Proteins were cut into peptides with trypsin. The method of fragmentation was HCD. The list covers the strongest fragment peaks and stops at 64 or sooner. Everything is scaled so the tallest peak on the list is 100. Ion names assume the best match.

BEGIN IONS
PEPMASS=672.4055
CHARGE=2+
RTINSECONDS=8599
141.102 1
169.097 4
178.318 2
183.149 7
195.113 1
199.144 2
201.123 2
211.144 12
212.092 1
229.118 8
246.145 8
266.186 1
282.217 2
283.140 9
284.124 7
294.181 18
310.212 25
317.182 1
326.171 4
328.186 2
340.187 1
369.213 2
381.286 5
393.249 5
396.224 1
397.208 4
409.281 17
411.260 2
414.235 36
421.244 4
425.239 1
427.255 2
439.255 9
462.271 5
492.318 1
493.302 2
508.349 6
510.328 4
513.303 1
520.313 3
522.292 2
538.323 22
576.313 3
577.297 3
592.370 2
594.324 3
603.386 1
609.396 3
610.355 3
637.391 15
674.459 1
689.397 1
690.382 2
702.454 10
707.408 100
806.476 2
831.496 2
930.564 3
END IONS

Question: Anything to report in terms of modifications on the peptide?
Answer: No, there is none to report.

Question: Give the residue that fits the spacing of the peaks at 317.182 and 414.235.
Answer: Gap: 97.053 | Match: proline (P) | Residue mass: 97.053

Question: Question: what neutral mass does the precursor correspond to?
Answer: From (m/z − 1.00728) × 2 we get 1342.796 Da.

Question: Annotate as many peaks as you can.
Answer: 246.145 [y2] | 317.182 [y3] | 414.235 [y4] | 513.303 [y5] | 610.355 [y6] | 707.408 [y7] | 806.476 [y8] | 229.118 [b2] | 326.171 [b3] | 439.255 [b4] | 538.323 [b5] | 637.391 [b6] | 831.496 [b8] | 930.564 [b9] | 396.224 [y4-H2O] | 397.208 [y4-NH3] | 690.382 [y7-NH3] | 421.244 [b4-H2O] | 520.313 [b5-H2O] | 201.123 [a2] | 411.260 [a4] | 510.328 [a5] | 609.396 [a6] | 141.102 [PA-CO internal] | 169.097 [PA internal] | 183.149 [PI-CO internal] | 195.113 [PP internal] | 199.144 [VV internal] | 211.144 [PI internal] | 283.140 [PAN internal] | 294.181 [VPP internal] | 310.212 [PIV internal] | 340.187 [EPI internal] | 393.249 [VVPP internal] | 409.281 [PIVV internal] | 462.271 [PPVPA internal] | 576.313 [PPVPAN internal] | 603.386 [PIVVPP internal]

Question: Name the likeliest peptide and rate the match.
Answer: VEPIVVPPVPANL (90%)